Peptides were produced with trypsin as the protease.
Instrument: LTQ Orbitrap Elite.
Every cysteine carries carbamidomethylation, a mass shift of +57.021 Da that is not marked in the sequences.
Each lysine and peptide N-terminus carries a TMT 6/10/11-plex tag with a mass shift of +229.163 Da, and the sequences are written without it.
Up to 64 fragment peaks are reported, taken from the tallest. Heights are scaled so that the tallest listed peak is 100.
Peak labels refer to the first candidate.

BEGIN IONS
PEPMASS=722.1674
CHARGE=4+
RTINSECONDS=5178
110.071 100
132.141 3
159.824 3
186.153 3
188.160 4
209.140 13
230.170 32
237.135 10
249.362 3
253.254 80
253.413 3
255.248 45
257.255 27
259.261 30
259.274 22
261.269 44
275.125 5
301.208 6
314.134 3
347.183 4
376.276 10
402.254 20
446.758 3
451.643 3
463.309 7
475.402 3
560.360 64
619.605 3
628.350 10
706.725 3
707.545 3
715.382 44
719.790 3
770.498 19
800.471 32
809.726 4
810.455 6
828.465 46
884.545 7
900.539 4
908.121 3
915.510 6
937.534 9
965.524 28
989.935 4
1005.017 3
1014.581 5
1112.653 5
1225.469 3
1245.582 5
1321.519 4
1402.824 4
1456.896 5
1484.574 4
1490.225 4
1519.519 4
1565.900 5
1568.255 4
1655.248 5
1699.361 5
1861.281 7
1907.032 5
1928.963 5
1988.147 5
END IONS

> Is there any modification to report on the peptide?
None to report.

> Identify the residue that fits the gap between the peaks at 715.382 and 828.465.
Peak-to-peak difference 113.083; matches leucine or isoleucine (L/I), residue mass 113.084.

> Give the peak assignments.
mz,ion
376.28,y1
463.31,y2
560.36,y3
770.50,y5
884.55,y6
301.21,b1
402.25,b2
628.35,b4
715.38,b5
828.47,b6
965.52,b7
810.46,b6-H2O
800.47,a6
937.53,a7
209.14,int HV-CO
237.14,int HV
275.13,int HH
314.13,int PES
110.07,imm(H)
230.17,intact tag

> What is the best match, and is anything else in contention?
ATPESLHHVQTDVKNPLPSK
Confidence: confident

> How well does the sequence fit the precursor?
Referenced to the computed m/z of 722.1668, the error is +0.9 ppm.

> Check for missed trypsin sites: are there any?
The chain stayed uncut after K14, which makes 1.